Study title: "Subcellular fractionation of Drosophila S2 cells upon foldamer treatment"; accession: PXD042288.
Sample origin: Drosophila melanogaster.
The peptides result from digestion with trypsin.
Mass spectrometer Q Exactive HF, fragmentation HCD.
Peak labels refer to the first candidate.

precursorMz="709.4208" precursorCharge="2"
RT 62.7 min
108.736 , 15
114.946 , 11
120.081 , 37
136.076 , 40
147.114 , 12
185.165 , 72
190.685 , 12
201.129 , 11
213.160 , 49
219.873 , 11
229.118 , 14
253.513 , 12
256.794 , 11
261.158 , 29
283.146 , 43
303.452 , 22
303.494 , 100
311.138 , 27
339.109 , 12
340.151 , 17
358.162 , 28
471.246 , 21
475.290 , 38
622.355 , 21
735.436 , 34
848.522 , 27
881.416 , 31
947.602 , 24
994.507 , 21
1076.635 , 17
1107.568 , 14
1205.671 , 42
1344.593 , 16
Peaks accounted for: 120.081 = Imm-F, 147.114 = y1, 185.165 = a2, 213.160 = b2, 229.118 = VE internal, 261.158 = y2, 340.151 = VEE-18 internal, 358.162 = VEE internal, 471.246 = b4, 475.290 = y4, 622.355 = y5, 735.436 = y6, 848.522 = y7, 947.602 = y8, 1076.635 = y9, 1205.671 = y10
Best hit: LVEEVLLFTLNK, probability 99%
Modifications: none
Elemental formula: C67H112N14O19
Precursor error: +3.0 ppm
Bonds covered: 9 of 11
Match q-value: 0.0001
Organism: Drosophila melanogaster
Measured neutral mass: 1416.827 Da
Order not fixed by the main ion series: L1-V2, T9-L10